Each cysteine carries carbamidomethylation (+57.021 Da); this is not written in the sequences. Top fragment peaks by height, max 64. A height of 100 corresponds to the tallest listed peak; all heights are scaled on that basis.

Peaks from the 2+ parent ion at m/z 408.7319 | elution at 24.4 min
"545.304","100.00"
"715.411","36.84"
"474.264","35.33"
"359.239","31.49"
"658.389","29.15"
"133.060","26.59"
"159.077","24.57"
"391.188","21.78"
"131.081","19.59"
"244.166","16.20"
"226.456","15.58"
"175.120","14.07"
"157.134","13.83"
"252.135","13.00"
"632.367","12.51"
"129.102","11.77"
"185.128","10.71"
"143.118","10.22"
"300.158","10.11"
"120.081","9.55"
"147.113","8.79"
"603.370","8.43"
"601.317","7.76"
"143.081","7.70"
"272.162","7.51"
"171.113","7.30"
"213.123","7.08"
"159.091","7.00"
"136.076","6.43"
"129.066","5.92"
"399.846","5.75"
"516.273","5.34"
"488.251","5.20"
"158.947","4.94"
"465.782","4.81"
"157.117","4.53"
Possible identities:
#1 TGLADLAR: near certain, 99%
Elemental formula: C34H61N11O12
Matched intensity: 65%
Bonds covered: 6 of 7
Matched peaks:
"545.304","100.00" y5
"715.411","36.84" y7
"474.264","35.33" y4
"359.239","31.49" y3
"658.389","29.15" y6
"133.060","26.59" unknown
"159.077","24.57" b2
"391.188","21.78" unknown
"131.081","19.59" a2
"244.166","16.20" a3
"226.456","15.58" unknown
"175.120","14.07" y1
"157.134","13.83" int LA-CO
"252.135","13.00" unknown
"632.367","12.51" unknown
"129.102","11.77" unknown
"185.128","10.71" int LA
"143.118","10.22" int GL-CO
"300.158","10.11" int LAD
"120.081","9.55" unknown
"147.113","8.79" unknown
"603.370","8.43" unknown
"601.317","7.76" unknown
"143.081","7.70" unknown
"272.162","7.51" b3
"171.113","7.30" int GL
"213.123","7.08" unknown
"159.091","7.00" unknown
"136.076","6.43" unknown
"129.066","5.92" unknown
"399.846","5.75" unknown
"516.273","5.34" unknown
"488.251","5.20" unknown
"158.947","4.94" unknown
"465.782","4.81" unknown
"157.117","4.53" unknown

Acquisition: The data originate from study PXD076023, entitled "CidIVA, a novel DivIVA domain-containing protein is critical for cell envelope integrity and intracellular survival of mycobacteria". Experimental condition: organism: Mycobacterium smegmatis; material: cell lysate immunoprecipitate; treatment: anti-FLAG pull-down; time: 12 h growth. Cleavage enzyme: trypsin. Fragmentation: HCD; instrument: orbitrap.